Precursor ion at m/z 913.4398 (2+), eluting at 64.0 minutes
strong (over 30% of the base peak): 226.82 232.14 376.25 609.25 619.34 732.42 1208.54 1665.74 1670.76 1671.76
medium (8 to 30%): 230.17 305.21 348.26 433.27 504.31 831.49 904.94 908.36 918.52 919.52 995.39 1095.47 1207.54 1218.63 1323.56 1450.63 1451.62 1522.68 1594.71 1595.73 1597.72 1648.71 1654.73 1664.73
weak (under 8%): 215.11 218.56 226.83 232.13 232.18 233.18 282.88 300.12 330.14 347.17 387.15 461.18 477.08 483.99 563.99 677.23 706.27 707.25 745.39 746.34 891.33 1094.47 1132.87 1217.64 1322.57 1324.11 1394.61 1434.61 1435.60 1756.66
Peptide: (tmtpro)-AGADIVSPSDMMDGR (0.99)
Chemical formula: C68[13C]7H125N19[15N]2O27S2
Explained intensity: 50%
Backbone bonds with an ion: 10 of 14
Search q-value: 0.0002
Protein match: Delta-aminolevulinic acid dehydratase (hemB, Q6MHU2)
Peak labels:
- 215.11: y2-NH3
- 232.14: y2
- 300.12: internal PSD
- 305.21: intact tag
- 330.14: y3-NH3
- 347.17: y3
- 348.26: a1
- 376.25: b1
- 387.15: internal SPSD
- 433.27: b2
- 461.18: y4-NH3
- 504.31: b3
- 609.25: y5
- 619.34: b4
- 677.23: internal PSDMMD
- 706.27: y6-H2O
- 707.25: y6-NH3
- 732.42: b5
- 831.49: b6
- 891.33: y8-NH3
- 904.94: precursor-NH3++
- 908.36: y8
- 918.52: b7
- 995.39: y9
- 1094.47: y10
- 1207.54: y11
- 1217.64: b10
- 1322.57: y12
- 1450.63: y14

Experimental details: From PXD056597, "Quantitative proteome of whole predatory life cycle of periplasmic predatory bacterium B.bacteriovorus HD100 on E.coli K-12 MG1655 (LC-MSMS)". In terms of species, the sample is from Bdellovibrio bacteriovorus HD100. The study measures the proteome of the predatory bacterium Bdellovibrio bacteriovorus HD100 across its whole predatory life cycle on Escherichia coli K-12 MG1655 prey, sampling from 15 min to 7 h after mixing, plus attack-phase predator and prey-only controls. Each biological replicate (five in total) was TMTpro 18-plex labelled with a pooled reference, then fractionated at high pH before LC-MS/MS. Recorded for this sample: strain: HD100 and K-12 MG1655; material: cell pellet; genotype: wild type; medium: Ca/HEPES buffer. Proteolytic enzyme: trypsin. The data come from Orbitrap Fusion Lumos.